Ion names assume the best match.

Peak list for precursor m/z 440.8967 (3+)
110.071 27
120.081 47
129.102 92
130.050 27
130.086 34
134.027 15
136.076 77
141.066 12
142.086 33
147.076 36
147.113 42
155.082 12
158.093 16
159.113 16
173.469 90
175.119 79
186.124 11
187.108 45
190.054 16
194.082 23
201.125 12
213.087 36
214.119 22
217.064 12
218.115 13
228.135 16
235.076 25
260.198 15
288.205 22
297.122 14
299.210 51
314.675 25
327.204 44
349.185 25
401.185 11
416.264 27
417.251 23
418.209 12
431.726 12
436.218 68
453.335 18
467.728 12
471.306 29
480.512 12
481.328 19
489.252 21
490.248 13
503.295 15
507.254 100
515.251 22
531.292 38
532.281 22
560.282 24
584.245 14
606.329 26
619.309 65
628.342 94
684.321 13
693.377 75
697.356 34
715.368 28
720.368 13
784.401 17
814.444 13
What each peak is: 507.254 (y(5)); 628.342 (b(6)); 175.119 (y(1)); 436.218 (y(4)); 697.356 (b(7)-H2O); 715.368 (b(7)); 606.329 (y(6)); 314.675 (b(6)(2+)); 349.185 (y(3)); 515.251 (b(5)); 489.252 (y(5)-H2O); 158.093 (y(1)-NH3); 814.444 (b(8)); 418.209 (y(4)-H2O)
Top hit: KPSDSLSVASSSR (99%)
Mods: none
Chemical formula: C53H93N17O22
Cleavages seen: 7 of 12
From protein: Protein FAM83B (FAM83B, Q5T0W9)
Taxon: Homo sapiens
Precursor neutral mass: 1319.668 Da
Order not fixed by the main ion series: K1-S5

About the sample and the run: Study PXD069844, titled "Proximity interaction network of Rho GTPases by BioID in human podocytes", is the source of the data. The specimen is from Homo sapiens. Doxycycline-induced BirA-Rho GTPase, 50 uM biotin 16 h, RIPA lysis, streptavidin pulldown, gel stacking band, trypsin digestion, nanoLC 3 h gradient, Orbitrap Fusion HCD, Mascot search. Conditions of this sample: material: immortalized podocytes, streptavidin pulldown; treatment: BioID bait Rac1; genotype: nucleotide-free mutant. Cleaved with trypsin. The mass spectrometer was Orbitrap Fusion.